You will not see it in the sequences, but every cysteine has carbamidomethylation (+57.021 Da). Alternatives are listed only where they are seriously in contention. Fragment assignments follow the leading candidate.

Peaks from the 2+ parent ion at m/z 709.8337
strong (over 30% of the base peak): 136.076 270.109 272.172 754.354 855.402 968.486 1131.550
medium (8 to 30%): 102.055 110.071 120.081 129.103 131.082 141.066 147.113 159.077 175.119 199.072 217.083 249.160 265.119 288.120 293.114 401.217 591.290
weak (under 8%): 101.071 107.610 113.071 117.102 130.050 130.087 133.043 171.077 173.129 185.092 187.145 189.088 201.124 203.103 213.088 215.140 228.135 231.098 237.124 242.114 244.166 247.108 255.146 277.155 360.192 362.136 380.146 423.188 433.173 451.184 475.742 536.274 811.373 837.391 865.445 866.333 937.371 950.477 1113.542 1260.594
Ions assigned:
ion	m/z
y(1)	175.119
y(2)	272.172
y(3)	401.217
y(4)	591.290
y(5)	754.354
y(6)	855.402
y(7)	968.486
y(8)	1131.550
y(9)	1260.594
b(2)	159.077
b(3)	288.120
b(4)	451.184
y(2)-NH3	255.146
y(6)-H2O	837.391
y(7)-H2O	950.477
y(7)-H2O²⁺	475.742
y(8)-H2O	1113.542
b(2)-H2O	141.066
b(3)-H2O	270.109
b(4)-H2O	433.173
a(2)	131.082
a(4)	423.188
int LT-CO	187.145
int SE-CO	189.088
int SE-H2O	199.072
int LT	215.140
int SE	217.083
int TY-CO	237.124
int TY-H2O	247.108
int YL-CO	249.160
int TY	265.119
int YL	277.155
int EY	293.114
int SEY-H2O	362.136
int SEY	380.146
imm(E)	102.055
imm(Y)	136.076
Best candidate: ASEYLTYW(kyn)EPR
Estimated confidence: probable
Bonds covered: 9 of 10 | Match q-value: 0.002 | Measured neutral mass: 1417.653 Da | Residues the ladder does not order: A1-S2

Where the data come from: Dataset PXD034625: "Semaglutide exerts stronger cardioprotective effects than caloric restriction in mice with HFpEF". Sample origin: Mus musculus. Experimental condition: material: blood plasma. Cleavage enzyme: trypsin. Peptides were fragmented with HCD.